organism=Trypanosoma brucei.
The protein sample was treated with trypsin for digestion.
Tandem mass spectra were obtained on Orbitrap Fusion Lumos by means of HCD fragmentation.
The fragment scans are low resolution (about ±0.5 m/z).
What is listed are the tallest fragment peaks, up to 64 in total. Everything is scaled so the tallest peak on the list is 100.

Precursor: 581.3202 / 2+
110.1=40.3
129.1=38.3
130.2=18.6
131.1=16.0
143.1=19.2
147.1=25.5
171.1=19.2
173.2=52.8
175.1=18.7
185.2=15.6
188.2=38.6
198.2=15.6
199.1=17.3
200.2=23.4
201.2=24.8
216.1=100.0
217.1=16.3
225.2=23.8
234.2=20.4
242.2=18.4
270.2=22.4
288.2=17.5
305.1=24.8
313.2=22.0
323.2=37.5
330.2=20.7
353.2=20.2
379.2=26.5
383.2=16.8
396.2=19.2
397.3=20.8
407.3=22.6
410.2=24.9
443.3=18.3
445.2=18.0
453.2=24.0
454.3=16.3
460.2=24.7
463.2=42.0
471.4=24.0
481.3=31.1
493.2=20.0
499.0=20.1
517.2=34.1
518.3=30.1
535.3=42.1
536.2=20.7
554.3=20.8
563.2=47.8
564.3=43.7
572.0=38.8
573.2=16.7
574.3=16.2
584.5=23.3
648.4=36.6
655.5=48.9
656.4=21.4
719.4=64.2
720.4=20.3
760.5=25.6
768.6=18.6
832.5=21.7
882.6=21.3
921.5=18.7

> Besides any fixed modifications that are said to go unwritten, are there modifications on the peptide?
Reportable modification: yes; oxidation on M8.

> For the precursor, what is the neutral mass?
That works out to 1160.626 Da: (m/z − 1.00728) × 2.

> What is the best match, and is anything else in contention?
NTNIAIQM(ox)IK [99%]

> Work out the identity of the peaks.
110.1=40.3 ?
129.1=38.3 y1-18
130.2=18.6 ?
131.1=16.0 ?
143.1=19.2 ?
147.1=25.5 y1
171.1=19.2 ?
173.2=52.8 ?
175.1=18.7 ?
185.2=15.6 ?
188.2=38.6 a2
198.2=15.6 b2-18
199.1=17.3 b2-17
200.2=23.4 ?
201.2=24.8 ?
216.1=100.0 b2
217.1=16.3 ?
225.2=23.8 ?
234.2=20.4 ?
242.2=18.4 y2-18
270.2=22.4 ?
288.2=17.5 ?
305.1=24.8 ?
313.2=22.0 b3-17
323.2=37.5 ?
330.2=20.7 b3
353.2=20.2 ?
379.2=26.5 ?
383.2=16.8 ?
396.2=19.2 ?
397.3=20.8 ?
407.3=22.6 y3
410.2=24.9 ?
443.3=18.3 b4
445.2=18.0 ?
453.2=24.0 ?
454.3=16.3 ?
460.2=24.7 ?
463.2=42.0 ?
471.4=24.0 ?
481.3=31.1 ?
493.2=20.0 ?
499.0=20.1 ?
517.2=34.1 y4-18
518.3=30.1 ?
535.3=42.1 y4
536.2=20.7 ?
554.3=20.8 ?
563.2=47.8 ?
564.3=43.7 ?
572.0=38.8 precursor-18^2
573.2=16.7 ?
574.3=16.2 ?
584.5=23.3 ?
648.4=36.6 y5
655.5=48.9 ?
656.4=21.4 ?
719.4=64.2 y6
720.4=20.3 y6 13C
760.5=25.6 ?
768.6=18.6 ?
832.5=21.7 y7
882.6=21.3 ?
921.5=18.7 ?